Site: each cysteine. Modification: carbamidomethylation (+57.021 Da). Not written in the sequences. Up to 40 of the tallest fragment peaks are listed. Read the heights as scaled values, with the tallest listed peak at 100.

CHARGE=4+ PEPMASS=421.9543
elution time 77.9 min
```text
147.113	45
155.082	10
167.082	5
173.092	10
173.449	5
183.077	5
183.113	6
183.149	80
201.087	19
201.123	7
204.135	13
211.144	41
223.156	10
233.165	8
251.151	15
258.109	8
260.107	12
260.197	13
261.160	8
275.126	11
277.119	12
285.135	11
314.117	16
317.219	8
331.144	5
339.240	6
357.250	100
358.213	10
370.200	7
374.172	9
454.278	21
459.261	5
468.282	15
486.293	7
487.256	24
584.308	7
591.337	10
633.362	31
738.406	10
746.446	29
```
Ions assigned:
147.113: y1 +K
204.135: y2 +G
317.219: y3 +L
454.278: y4 +H
591.337: y5 +H
738.406: y6 +F
201.087: b2 +EA
183.077: b2-18
314.117: b3-18
173.092: a2
258.109: internal GAE
260.107: internal MGA
331.144: internal AMQ
Sequence: EAMQMGAEVFHHLGK [very high]
Formula: C73H113N21O21S2; Monoisotopic mass: 1683.7861 Da; Precursor mass error: +1.2 ppm; Intensity explained: 27%; Backbone bonds with an ion: 7 of 14; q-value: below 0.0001; Taxon: Fusobacterium nucleatum

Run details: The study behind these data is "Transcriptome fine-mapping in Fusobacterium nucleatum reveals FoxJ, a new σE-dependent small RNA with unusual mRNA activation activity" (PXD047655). Sample source (organism): Fusobacterium nucleatum subsp. nucleatum ATCC 23726. Experimental condition: strain: ATCC 23726; material: cells; genome: NZ_CP028109.1. The digestion used trypsin. The instrument in this experiment was Orbitrap Fusion; ions were fragmented by HCD.